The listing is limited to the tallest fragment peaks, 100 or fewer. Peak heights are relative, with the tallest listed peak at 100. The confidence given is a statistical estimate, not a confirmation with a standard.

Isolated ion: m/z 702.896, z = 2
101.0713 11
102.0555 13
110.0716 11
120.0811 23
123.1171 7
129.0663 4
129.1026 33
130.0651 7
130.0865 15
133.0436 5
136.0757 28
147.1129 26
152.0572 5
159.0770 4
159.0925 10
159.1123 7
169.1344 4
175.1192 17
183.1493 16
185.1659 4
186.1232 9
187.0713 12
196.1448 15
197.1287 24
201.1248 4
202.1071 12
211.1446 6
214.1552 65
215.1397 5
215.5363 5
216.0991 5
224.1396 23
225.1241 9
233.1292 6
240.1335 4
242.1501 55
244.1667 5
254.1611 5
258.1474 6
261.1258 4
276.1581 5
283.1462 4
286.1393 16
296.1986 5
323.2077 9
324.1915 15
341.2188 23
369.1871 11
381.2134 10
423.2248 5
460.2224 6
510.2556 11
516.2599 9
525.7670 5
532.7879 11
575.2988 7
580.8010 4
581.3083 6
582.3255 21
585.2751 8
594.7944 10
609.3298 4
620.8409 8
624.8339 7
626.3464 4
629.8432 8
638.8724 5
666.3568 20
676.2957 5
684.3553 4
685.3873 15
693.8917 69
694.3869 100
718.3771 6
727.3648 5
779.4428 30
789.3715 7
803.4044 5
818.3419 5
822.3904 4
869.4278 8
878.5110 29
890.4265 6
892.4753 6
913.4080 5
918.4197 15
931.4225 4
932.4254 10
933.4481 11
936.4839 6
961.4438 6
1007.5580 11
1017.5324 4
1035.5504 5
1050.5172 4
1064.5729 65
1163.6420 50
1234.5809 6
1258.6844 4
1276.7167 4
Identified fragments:
a1: 101.0713
E immonium: 102.0555
F immonium: 120.0811
y1-18: 129.1026
y1-17: 130.0865
y1: 147.1129
int. GE-28: 159.0770
int. GE: 187.0713
int. IS: 201.1248
a2: 214.1552
b2-18: 224.1396
b2-17: 225.1241
b2: 242.1501
y2-18: 258.1474
y2: 276.1581
int. VGE: 286.1393
b3-18: 323.2077
b3-17: 324.1915
b3: 341.2188
b4-17: 381.2134
y3: 423.2248
b5-17: 510.2556
y9^2+: 532.7879
y10^2+: 582.3255
b6-17: 609.3298
b11-18^2+: 620.8409
b6: 626.3464
b11^2+: 629.8432
y11^2+: 638.8724
y5: 666.3568
prec-18^2+: 693.8917
prec-17^2+: 694.3869
y6: 779.4428
y7: 878.5110
y8: 1007.5580
y9: 1064.5729
y10: 1163.6420
b11: 1258.6844
y11: 1276.7167
Top hit: QLVGEVISRFEK - very high, 99%
Molecular formula: C63H105N17O19 | Calculated monoisotopic mass: 1403.7773 Da | Share of listed intensity explained: 64% | Protein match: nucleoside-diphosphate kinase (Esi_0101_0041, D7FGR6) | Protein positions: 102-113 | Species: Ectocarpus siliculosus | Residues whose order the peaks leave open: S8-R9

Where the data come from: Species: Ectocarpus siliculosus. Experimental condition: strain: Ec32; material: histones from isolated nuclei; extract: acid-extracted histones, SDS-PAGE gel band, protease digest. Protein digestion was performed with trypsin. The instrument in this experiment was Q Exactive HF-X; ions were fragmented by HCD.